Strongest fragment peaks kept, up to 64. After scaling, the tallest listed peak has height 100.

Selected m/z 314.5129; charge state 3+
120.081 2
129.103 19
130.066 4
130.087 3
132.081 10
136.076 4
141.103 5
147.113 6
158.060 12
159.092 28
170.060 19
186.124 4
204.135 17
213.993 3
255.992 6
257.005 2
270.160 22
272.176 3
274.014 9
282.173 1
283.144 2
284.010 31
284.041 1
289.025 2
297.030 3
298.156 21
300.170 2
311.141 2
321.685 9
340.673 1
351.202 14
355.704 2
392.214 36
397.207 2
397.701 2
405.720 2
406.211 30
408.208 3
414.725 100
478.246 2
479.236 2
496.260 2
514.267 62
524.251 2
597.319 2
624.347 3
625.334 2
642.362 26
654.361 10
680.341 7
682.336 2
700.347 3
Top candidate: IWKYFGK, secure
Formula: C49H68N10O9
Backbone bonds with an ion: 6 of 6
Protein: Recoverin (RCVRN, P35243)
Position in protein: 155-161
Matched peaks:
y6²⁺ 414.73
y4 514.27
y6-NH3²⁺ 406.21
imm W 159.09
y5 642.36
y1-H2O 129.10
y2 204.14
y3 351.20
y5²⁺ 321.69
y1 147.11
imm Y 136.08
y2-H2O 186.12
y1-NH3 130.09
a2 272.18
y5-NH3 625.33
internal WKY 478.25
internal YF-CO 283.14
imm F 120.08
b2 300.17
y4-H2O 496.26
internal YF 311.14

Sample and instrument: Species sampled: Homo sapiens. The proteins underwent trypsin digestion. The spectra were recorded with HCD fragmentation.